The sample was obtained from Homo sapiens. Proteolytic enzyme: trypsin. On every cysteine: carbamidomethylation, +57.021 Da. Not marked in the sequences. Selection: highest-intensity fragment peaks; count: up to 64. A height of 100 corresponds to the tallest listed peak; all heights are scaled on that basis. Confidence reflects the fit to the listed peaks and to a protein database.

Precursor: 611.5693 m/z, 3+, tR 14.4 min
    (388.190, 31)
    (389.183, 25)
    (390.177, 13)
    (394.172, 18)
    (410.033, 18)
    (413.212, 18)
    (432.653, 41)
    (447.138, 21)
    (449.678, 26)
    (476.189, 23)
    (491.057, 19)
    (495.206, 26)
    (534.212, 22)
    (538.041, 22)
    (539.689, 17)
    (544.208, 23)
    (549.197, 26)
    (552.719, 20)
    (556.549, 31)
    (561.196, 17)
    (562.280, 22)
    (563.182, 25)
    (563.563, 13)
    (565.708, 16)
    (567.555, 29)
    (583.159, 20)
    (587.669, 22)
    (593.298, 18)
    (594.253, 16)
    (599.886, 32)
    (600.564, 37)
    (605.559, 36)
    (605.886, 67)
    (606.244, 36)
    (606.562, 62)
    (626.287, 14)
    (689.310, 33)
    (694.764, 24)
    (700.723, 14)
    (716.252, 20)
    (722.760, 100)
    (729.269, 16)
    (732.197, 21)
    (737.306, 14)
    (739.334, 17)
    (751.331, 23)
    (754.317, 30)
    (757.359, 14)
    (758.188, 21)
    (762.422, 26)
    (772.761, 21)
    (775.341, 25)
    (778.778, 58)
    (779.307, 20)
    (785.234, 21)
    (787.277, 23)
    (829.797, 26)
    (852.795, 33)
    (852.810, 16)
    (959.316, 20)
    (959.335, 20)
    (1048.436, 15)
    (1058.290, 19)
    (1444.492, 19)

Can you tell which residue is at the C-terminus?
Lysine, K.

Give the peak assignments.
m/z 389.183: b(3)
m/z 495.206: y(8)++
m/z 539.689: b(8)-H2O++
m/z 544.208: y(9)-NH3++
m/z 552.719: y(9)++
m/z 605.559: precursor-H2O+++
m/z 605.886: precursor-NH3+++
m/z 722.760: y(11)++
m/z 729.269: b(5)
m/z 737.306: y(6)
m/z 778.778: y(12)-NH3++
m/z 787.277: y(12)++
m/z 852.795: y(13)++
m/z 959.316: b(7)
m/z 1444.492: y(11)

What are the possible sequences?
KMEPY[Phospho]DDHSNMEEK - 0.99